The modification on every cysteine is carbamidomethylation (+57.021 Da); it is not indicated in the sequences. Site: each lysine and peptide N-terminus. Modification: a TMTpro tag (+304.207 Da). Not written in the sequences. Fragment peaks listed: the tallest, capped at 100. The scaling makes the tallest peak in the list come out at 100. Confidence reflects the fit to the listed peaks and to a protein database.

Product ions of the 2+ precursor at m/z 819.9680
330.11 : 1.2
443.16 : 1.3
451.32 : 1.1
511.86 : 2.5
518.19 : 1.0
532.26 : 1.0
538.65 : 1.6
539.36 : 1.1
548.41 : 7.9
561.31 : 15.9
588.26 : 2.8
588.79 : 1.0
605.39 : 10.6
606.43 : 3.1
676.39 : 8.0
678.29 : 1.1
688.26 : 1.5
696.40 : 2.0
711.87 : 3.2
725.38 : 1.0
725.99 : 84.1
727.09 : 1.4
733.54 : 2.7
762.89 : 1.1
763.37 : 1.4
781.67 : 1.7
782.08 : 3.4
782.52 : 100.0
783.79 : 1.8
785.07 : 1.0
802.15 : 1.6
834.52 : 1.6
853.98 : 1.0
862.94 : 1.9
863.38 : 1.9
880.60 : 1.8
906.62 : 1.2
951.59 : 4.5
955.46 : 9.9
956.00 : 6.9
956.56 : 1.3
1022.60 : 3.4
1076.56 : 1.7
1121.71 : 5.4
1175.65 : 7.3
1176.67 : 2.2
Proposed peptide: TITLFAAVDDVLG
Assignment confidence: 90%
Mods: only the fixed ones
Formula: C69[13C]7H124N14[15N]2O23
Theoretical neutral mass: 1637.9201 Da
Precursor error: +0.8 ppm
Bond coverage: 4 of 12
Protein: Uncharacterized protein (KY5_6407c, A0A291QJ05)
Residues: 440-452
Residues whose order the peaks leave open: T1-L4, F5-A6, D9-G13
Ions assigned:
mz,ion
733.54,b4
951.59,b6
1022.60,b7
1121.71,b8

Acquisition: The sample was obtained from Streptomyces formicae. The sample: material: whole-cell biomass; medium: SFM agar; time: 5 days growth. Digestion was done with trypsin. Instrument: Orbitrap Eclipse; fragmentation: CID. Expect fragment mass errors of up to 0.5 m/z.